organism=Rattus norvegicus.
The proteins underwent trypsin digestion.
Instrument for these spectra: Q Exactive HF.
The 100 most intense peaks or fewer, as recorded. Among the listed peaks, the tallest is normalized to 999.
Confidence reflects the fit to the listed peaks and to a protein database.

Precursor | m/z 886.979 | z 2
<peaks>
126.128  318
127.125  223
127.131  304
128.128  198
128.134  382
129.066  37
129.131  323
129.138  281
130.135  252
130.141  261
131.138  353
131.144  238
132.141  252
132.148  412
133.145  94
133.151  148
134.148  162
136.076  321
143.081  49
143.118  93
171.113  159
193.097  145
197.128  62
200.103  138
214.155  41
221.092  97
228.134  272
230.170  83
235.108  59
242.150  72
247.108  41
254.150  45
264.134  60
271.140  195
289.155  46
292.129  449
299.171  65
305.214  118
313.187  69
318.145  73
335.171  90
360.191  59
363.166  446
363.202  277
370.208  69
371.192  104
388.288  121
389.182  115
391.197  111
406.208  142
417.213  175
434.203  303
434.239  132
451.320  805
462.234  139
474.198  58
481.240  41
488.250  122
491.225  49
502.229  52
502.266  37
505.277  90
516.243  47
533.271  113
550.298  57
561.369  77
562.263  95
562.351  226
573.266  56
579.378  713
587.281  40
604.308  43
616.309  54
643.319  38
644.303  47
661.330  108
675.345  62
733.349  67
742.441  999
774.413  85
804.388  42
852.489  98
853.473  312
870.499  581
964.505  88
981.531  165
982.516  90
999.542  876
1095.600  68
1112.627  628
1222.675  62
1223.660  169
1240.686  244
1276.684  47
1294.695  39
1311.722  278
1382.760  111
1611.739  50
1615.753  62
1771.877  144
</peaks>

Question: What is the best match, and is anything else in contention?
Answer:
- VAGYAAQLEQYQK[TMTpro], probability 99%

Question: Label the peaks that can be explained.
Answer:
mz,ion
126.128,reporter ion
127.125,reporter ion
127.131,reporter ion
128.128,reporter ion
128.134,reporter ion
129.066,int(AG)
129.131,reporter ion
129.138,reporter ion
130.135,reporter ion
130.141,reporter ion
131.138,reporter ion
131.144,reporter ion
132.141,reporter ion
132.148,reporter ion
133.145,reporter ion
133.151,reporter ion
134.148,reporter ion
136.076,immonium Y
143.081,int(AA)
143.118,a2+
171.113,b2+
193.097,int(GY-CO)
200.103,int(AQ)
214.155,int(QL-CO)
221.092,int(GY)
228.134,b3+
235.108,int(YA)
242.150,int(QL)
264.134,int(QY-CO)
271.140,int(AAQ)
292.129,int(QY)
305.214,tag ion
313.187,int(AQL)
363.166,int(AGYA)
363.202,a4+
371.192,int(QLE)
391.197,b4+
434.203,int(YAAQ)
434.239,a5+
451.320,y1+
462.234,b5+
505.277,a6+
533.271,b6+
561.369,y2-H2O+
562.351,y2-NH3+
579.378,y2+
643.319,b7-H2O+
644.303,b7-NH3+
661.330,b7+
742.441,y3+
774.413,b8+
852.489,y4-H2O+
853.473,y4-NH3+
870.499,y4+
981.531,y5-H2O+
982.516,y5-NH3+
999.542,y5+
1095.600,y6-NH3+
1112.627,y6+
1222.675,y7-H2O+
1223.660,y7-NH3+
1240.686,y7+
1294.695,y8-NH3+
1311.722,y8+
1382.760,y9+

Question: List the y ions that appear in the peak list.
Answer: y1, y2, y3, y4, y5, y6, y7, y8 and y9.

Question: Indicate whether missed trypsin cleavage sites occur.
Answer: Missed cleavages: none.

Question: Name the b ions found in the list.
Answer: b2, b3, b4, b5, b6, b7 and b8.

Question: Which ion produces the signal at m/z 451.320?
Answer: m/z 451.320 is assigned as y1+, that is, the last residue (K), charge 1+.